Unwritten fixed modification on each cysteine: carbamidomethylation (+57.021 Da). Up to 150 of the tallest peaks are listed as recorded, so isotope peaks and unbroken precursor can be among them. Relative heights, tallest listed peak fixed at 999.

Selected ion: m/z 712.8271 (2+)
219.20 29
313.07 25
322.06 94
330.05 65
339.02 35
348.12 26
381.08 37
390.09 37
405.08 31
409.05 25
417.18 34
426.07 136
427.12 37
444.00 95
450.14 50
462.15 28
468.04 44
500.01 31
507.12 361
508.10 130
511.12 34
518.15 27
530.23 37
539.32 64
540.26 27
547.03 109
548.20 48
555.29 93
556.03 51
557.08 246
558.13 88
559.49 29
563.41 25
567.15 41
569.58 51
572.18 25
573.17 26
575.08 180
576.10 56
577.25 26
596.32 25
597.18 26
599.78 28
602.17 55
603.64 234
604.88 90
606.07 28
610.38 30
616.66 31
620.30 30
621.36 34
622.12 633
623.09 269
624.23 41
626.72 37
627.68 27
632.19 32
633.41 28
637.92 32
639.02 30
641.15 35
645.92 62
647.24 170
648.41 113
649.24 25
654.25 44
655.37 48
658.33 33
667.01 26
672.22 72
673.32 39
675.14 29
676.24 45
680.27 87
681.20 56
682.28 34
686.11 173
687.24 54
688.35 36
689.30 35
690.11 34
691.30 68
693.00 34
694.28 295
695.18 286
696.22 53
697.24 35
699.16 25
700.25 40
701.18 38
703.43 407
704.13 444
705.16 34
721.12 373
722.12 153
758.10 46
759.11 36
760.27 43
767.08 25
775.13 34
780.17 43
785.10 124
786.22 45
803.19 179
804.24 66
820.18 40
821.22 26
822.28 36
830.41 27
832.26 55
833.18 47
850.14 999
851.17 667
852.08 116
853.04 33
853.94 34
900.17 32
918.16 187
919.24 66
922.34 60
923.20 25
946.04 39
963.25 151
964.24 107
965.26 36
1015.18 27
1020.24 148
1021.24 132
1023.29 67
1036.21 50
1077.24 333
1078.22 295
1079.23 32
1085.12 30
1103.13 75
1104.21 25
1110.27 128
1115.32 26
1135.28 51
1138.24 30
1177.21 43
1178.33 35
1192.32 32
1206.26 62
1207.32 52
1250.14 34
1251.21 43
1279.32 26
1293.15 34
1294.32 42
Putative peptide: MSEGGIEVDGQFR
Est. probability: 0.99
Alternatives: none found
PTMs: none; Formula: C59H93N17O22S; Error: -0.4 ppm; Backbone bonds with an ion: 10 of 12; From protein: monodehydroascorbate reductase (NADH) (KP509_35G042000, A0A8T2QGE2); Location: 329-341; Precursor neutral mass: 1423.640 Da; Residues whose order the peaks leave open: G10-Q11, F12-R13
Explained peaks: 322.06: y(2); 507.12: y(4); 622.12: y(5); 721.12: y(6); 850.14: y(7); 963.25: y(8); 1020.24: y(9); 1077.24: y(10); 603.64: y(11)++; 647.24: y(12)++; 575.08: b(6); 803.19: b(8); 918.16: b(9); 444.00: b(5)-H2O; 557.08: b(6)-H2O; 686.11: b(7)-H2O; 785.10: b(8)-H2O; 900.17: b(9)-H2O; 547.03: a(6); 703.43: prec-H2O++; 508.10: y(4) isotope; 558.13: b(6)-H2O isotope; 576.10: b(6) isotope; 623.09: y(5) isotope; 687.24: b(7)-H2O isotope; 722.12: y(6) isotope; 786.22: b(8)-H2O isotope; 804.24: b(8) isotope; 851.17: y(7) isotope; 919.24: b(9) isotope; 964.24: y(8) isotope

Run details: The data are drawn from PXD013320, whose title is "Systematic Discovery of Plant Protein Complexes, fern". The biological material was derived from Ceratopteris richardii. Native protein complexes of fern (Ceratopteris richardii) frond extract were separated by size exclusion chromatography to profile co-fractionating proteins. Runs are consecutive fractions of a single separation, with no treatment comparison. Experimental condition: run type: fraction series; material: frond extract; extract: native extract, size exclusion chromatography. The proteins were cleaved with trypsin. Analysis was carried out on Orbitrap Fusion. Fragment tolerance: 0.5 m/z.